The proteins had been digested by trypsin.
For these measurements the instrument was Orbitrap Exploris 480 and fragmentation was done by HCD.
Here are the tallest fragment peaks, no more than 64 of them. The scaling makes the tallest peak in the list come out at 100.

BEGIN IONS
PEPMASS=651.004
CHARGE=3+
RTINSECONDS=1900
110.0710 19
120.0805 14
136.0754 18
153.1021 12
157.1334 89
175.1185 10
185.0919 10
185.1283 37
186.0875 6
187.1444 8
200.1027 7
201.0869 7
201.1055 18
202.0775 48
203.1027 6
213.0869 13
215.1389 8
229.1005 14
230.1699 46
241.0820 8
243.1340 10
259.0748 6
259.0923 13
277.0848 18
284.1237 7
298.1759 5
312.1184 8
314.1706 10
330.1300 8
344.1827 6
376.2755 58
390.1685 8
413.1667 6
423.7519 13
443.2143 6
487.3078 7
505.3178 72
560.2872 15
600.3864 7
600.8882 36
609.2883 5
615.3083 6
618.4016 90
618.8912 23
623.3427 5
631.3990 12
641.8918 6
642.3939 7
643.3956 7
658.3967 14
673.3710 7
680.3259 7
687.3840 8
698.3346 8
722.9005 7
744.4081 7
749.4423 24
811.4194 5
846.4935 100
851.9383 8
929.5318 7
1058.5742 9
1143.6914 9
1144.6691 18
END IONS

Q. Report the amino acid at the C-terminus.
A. That is lysine (K).

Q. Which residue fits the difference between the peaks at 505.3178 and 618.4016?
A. Spacing 113.0838 -> leucine or isoleucine (L/I), residue mass 113.0841.

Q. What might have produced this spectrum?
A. AIEEATTLEM(ox)PMLEK(tmt) (near certain)

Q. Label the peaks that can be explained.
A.
y1: 376.28
y2: 505.32
y3: 618.40
y4: 749.44
y5: 846.49
y5^2: 423.75
b2: 185.13
b3: 314.17
b4: 443.21
y2-H2O: 487.31
y3-H2O: 600.39
y6-CH4SO: 929.53
y7-CH4SO: 1058.57
b7-H2O: 698.33
b8-H2O: 811.42
a2: 157.13
internal-TT-H2O: 185.09
internal-TL-CO: 187.14
internal-EA: 201.09
internal-PM-CO: 201.11
internal-TT: 203.10
internal-TL: 215.14
internal-PM: 229.10
internal-EE-H2O: 241.08
internal-IE: 243.13
internal-EM(ox)-H2O: 259.07
internal-EE: 259.09
internal-EM(ox): 277.08
internal-EEA-H2O: 312.12
internal-EEA: 330.13
internal-TLE: 344.18
internal-LEM(ox): 390.17
intact tag: 230.17

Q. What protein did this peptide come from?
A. MotA/TolQ/ExbB proton channel family protein (EG352_12705, A0AAD0YX51, Chryseobacterium indologenes), residues 176 to 190 (other genes whose proteins hold it: 4).

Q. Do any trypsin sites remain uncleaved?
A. No site was missed.